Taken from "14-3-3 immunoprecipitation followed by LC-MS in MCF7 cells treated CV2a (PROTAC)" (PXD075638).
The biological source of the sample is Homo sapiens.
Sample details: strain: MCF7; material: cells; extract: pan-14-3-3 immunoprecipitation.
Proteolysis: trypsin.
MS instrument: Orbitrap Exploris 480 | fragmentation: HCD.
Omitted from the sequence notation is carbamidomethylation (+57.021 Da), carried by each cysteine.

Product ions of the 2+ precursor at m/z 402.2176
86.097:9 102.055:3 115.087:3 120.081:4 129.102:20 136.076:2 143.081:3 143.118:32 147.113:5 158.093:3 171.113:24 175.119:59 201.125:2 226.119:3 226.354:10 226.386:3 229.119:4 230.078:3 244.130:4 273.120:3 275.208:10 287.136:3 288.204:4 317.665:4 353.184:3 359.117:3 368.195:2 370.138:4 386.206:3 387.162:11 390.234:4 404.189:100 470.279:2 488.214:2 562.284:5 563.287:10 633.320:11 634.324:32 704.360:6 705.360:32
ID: VAAGDDKK (99%)
Mass error: +2.7 ppm
Neutral mass: 802.421 Da
Peptide ends: one end was not made by the enzyme
Stretches of unproven order: G4-D5
Peaks accounted for:
y1	147.113
y2	275.208
y3	390.234
y5	562.284
y6	633.320
y7	704.360
b2	171.113
y1-H2O	129.102
y4-H2O^2	244.130
a2	143.118
internal-AGDD	359.117